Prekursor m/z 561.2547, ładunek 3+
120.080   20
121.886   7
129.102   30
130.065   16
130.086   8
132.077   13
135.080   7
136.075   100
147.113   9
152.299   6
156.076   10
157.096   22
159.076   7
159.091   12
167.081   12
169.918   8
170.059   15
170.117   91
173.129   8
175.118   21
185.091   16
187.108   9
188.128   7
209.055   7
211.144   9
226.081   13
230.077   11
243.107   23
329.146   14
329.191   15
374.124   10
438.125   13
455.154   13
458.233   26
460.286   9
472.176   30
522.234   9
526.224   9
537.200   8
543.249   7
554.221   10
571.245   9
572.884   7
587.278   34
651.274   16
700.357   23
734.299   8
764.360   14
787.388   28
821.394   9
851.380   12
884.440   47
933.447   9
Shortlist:
1. NQNDVYPSLEEM(ox)AR | almost certain
Modified residues: oxidation on M12; Theoretical neutral mass: 1680.7413 Da; Matched intensity: 52%; Cleavages seen: 9 of 13; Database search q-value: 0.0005; Measured neutral mass: 1680.742 Da; Order taken from the database: N1-Q2, N3-D4, E11-A13
Marked peaks:
m/z 136.075: Imm-Y
m/z 175.118: y1
m/z 226.081: b2-NH3
m/z 243.107: b2
m/z 329.146: internal-NDV
m/z 329.191: y3-CH4SO
m/z 455.154: b4-NH3
m/z 458.233: y4-CH4SO
m/z 472.176: b4
m/z 522.234: y4
m/z 543.249: a5
m/z 554.221: b5-NH3
m/z 571.245: b5
m/z 587.278: y5-CH4SO
m/z 651.274: y5
m/z 700.357: y6-CH4SO
m/z 734.299: b6
m/z 764.360: y6
m/z 787.388: y7-CH4SO
m/z 851.380: y7
m/z 884.440: y8-CH4SO

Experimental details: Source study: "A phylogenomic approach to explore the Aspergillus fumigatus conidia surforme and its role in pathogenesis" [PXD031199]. Sample conditions: material: conidial surface peptides (trypsin shaving); medium: potato dextrose agar. The digestion used trypsin. The mass spectrometer was Q Exactive HF.